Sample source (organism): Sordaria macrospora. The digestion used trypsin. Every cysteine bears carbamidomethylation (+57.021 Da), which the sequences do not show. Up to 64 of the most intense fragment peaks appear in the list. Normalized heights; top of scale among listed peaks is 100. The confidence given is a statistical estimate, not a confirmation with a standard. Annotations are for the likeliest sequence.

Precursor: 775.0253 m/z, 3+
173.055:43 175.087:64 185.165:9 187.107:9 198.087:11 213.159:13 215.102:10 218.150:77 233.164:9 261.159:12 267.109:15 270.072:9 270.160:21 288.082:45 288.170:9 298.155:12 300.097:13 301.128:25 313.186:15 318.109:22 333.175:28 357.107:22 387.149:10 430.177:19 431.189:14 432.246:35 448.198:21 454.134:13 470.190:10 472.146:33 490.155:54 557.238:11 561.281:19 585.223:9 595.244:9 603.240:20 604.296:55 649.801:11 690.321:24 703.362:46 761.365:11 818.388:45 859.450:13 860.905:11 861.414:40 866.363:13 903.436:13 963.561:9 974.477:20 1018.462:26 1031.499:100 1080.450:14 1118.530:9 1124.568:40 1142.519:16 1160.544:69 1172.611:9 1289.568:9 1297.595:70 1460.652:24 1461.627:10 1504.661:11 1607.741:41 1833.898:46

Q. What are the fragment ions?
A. 173.055 is b(2), 187.107 is internal-VD-28, 215.102 is internal-VD, 218.150 is y(2), 233.164 is internal-LF-28, 261.159 is internal-LF, 267.109 is internal-HE, 270.072 is b(3)-18, 288.082 is b(3), 301.128 is internal-YH, 318.109 is internal-DW[Oxidation], 333.175 is y(3), 387.149 is internal-DVGD, 431.189 is internal-DW[Oxidation]I, 432.246 is y(4), 448.198 is internal-FYH, 472.146 is b(4)-18, 490.155 is b(4), 561.281 is internal-LFYH, 603.240 is b(5), 604.296 is y(6), 703.362 is y(7), 818.388 is y(8), 860.905 is y(16)^2+, 974.477 is y(10), 1031.499 is y(11), 1160.544 is y(12), 1297.595 is y(13), 1460.652 is y(14), 1607.741 is y(15), 1833.898 is y(17)

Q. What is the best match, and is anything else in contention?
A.
1. DGDW[Oxidation]ILFYHEGGVDVGDVDAK 0.90

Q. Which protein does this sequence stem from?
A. ATP citrate synthase (acl2, A0A8S8ZNP2), residues 147 to 167.

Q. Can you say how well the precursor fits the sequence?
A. A theoretical m/z of 775.0220 puts the error at +4.3 ppm.

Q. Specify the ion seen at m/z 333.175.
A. m/z 333.175: y(3), the last 3 residues (DAK), charge 1+.

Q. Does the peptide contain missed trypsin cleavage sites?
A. It has none.